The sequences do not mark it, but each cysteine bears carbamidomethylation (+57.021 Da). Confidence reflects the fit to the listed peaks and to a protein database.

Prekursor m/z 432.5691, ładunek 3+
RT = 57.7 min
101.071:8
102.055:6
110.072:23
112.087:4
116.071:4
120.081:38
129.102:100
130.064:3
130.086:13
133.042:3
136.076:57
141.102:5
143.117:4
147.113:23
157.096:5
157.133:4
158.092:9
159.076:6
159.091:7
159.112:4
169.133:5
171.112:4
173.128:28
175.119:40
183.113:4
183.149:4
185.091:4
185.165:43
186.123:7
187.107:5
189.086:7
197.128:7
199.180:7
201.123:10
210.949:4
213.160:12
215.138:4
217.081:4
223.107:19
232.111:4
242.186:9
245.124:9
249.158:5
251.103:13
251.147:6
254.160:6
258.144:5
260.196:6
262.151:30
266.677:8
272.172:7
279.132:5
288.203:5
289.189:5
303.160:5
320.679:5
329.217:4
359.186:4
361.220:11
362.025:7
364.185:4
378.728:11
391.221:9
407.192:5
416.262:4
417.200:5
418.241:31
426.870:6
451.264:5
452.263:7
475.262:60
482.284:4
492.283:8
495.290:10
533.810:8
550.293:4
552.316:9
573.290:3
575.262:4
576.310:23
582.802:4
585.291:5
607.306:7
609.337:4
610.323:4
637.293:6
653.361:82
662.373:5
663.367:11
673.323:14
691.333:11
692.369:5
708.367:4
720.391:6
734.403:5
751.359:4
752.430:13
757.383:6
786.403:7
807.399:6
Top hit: LKSYLDTGGVSR
Confidence: high
Other possibilities: nothing close
Elemental formula: C56H94N16O19
Theoretical neutral mass: 1294.6881 Da
Precursor error: -2.0 ppm
Taxon: Mus musculus
Assignments:
  175.119 y(1)
  262.151 y(2)
  361.220 y(3)
  418.241 y(4)
  475.262 y(5)
  576.310 y(6)
  691.333 y(7)
  242.186 b(2)
  329.217 b(3)
  492.283 b(4)
  720.391 b(6)
  158.092 y(1)-NH3
  245.124 y(2)-NH3
  673.323 y(7)-H2O
  786.403 y(8)-H2O
  582.802 y(11)-H2O++
  364.185 int. SYL
  112.087 R-NH3 immonium
  136.076 Y immonium
Likely interfering peptide: RPHVDEFLQR, charge 3, m/z 432.90; its peaks: b(2) 254.160, b(3) 391.221, y(3) 416.262, y(5) 692.369, y(6) 807.399

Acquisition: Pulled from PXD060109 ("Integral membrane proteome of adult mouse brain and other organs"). The sample was obtained from Mus musculus. Proteins were cut into peptides with trypsin.